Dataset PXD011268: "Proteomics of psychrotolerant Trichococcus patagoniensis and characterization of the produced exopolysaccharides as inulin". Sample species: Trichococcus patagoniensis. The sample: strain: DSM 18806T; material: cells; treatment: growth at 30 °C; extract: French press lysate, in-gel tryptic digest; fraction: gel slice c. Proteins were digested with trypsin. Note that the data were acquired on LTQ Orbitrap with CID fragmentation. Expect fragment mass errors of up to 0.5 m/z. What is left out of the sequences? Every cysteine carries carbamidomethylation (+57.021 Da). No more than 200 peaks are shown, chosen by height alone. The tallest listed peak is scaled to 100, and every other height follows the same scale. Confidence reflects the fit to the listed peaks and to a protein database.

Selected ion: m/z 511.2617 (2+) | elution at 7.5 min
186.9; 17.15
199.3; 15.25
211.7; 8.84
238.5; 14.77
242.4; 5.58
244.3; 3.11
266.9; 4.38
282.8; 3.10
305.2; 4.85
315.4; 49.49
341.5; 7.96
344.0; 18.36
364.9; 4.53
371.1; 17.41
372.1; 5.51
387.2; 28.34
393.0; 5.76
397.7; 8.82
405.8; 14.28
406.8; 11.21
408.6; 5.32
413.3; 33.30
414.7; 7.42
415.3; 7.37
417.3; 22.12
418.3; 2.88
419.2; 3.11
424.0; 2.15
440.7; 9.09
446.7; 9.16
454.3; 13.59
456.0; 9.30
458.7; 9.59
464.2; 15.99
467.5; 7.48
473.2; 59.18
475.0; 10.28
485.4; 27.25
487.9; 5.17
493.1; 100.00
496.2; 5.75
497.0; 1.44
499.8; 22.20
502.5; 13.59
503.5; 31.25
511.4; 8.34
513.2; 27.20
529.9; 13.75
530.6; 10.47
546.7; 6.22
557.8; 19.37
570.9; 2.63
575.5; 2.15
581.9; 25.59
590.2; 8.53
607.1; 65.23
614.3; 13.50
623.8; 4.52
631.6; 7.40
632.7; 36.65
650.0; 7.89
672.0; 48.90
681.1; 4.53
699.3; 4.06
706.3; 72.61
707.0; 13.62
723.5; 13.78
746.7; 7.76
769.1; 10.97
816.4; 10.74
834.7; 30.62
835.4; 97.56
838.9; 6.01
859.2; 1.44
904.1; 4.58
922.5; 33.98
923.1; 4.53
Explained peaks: {"186.9": "b2", "305.2": "y3", "387.2": "a4", "415.3": "b4", "493.1": "y5", "502.5": "prec-H2O++", "590.2": "y6-NH3", "607.1": "y6", "699.3": "b7-H2O", "706.3": "y7", "835.4": "y8", "922.5": "y9"}
Best hit: VSEVNSTSAK, confident, 99%
Formula: C41H72N12O18 | Calculated mass: 1020.5088 Da | Share of listed intensity explained: 35% | Bond coverage: 6 of 9 | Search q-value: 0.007 | Source protein: Cell shape-determining protein MreC (C8U37_101154, A0A2T5IR64) | Location: 162-171 | Taxon: Trichococcus patagoniensis | Residues whose order the peaks leave open: S6-T7, S8-K10